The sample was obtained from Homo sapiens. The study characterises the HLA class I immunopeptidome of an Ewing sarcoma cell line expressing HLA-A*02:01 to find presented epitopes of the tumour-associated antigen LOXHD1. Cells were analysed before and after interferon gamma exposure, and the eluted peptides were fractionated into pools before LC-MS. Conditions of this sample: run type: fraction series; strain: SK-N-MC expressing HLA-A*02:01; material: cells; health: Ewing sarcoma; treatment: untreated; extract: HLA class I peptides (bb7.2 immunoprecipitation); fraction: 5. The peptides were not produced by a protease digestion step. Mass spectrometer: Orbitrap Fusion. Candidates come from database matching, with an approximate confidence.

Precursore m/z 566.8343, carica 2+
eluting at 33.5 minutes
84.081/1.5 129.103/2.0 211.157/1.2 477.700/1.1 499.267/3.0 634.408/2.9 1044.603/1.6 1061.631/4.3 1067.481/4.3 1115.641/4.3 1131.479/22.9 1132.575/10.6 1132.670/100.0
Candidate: RVQDKIFRA (60%)
Marked peaks: b4 at 499.267 | y5 at 634.408 | imm. K-17 at 84.081